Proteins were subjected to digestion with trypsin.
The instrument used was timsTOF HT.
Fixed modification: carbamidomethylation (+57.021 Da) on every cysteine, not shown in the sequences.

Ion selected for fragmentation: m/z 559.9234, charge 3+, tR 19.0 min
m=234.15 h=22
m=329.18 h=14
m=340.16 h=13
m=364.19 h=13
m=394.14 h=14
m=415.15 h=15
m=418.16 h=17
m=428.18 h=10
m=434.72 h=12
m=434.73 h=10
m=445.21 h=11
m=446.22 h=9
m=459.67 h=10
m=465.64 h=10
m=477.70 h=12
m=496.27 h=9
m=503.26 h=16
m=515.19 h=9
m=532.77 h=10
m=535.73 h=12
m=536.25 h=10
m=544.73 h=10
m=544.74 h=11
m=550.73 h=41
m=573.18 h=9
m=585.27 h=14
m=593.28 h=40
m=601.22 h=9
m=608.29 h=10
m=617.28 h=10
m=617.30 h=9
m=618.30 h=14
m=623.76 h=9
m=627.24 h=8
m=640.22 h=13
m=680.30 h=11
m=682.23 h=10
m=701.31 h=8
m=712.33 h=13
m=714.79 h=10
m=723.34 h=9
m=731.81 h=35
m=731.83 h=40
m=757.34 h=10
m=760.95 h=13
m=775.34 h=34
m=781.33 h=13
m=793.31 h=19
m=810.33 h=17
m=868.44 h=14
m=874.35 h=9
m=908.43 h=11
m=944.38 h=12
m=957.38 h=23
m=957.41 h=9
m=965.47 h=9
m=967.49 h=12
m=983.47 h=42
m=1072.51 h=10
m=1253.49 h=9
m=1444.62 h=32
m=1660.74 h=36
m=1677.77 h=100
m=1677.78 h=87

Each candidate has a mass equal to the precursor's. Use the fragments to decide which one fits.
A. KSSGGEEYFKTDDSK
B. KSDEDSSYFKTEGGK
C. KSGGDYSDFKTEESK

Answer: C (KSGGDYSDFKTEESK).

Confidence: 0.99
Peak assignments:
428.18	b5-17
434.72	y7^2+
445.21	b5
585.27	b11-17^2+
593.28	y5
608.29	y10-18^2+
617.28	y10^2+
731.81	y13^2+
757.34	b14-18^2+
775.34	y14^2+
793.31	b8-17
810.33	b8
868.44	y7
957.38	b9
965.47	y8-18
983.47	y8
1444.62	b13